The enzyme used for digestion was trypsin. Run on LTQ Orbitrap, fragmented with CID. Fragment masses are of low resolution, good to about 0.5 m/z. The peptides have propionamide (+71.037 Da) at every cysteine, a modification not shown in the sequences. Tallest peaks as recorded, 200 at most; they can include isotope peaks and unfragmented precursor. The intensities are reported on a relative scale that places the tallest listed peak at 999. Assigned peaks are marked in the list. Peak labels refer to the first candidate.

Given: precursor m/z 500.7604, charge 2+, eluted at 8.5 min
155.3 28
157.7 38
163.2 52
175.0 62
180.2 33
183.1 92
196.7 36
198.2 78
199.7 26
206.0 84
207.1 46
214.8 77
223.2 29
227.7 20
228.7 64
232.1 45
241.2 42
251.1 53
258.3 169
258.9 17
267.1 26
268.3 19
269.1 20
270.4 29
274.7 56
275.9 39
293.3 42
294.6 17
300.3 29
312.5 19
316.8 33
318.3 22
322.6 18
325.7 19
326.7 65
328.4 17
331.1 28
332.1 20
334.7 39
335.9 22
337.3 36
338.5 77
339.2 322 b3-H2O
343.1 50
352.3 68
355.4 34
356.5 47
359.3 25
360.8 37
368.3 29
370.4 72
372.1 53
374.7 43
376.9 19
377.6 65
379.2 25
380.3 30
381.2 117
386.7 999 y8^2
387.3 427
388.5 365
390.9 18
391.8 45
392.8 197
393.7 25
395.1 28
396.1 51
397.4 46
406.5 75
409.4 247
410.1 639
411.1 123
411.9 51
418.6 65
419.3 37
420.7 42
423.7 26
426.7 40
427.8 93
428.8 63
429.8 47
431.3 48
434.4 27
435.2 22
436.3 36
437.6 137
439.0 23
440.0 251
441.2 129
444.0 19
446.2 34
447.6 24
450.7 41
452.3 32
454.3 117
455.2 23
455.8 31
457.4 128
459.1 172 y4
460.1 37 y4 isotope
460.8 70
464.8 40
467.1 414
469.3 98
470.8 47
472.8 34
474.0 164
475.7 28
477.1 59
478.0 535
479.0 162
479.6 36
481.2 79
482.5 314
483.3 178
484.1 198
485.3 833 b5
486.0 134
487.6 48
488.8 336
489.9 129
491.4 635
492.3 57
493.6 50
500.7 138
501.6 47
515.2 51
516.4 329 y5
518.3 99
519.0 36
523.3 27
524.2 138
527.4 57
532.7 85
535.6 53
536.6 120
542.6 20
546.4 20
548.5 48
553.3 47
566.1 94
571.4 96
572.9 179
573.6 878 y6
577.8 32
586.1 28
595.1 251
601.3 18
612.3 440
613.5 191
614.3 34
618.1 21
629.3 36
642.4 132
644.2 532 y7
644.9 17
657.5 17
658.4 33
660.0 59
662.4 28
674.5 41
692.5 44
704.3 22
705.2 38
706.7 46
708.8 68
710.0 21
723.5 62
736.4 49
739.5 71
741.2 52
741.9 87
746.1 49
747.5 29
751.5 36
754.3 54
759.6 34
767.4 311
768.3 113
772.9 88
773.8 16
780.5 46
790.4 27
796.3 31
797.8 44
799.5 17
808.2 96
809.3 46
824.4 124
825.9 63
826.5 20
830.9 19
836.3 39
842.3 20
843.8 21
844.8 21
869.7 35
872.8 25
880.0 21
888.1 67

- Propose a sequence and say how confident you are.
  EVQAGGANVR [0.99]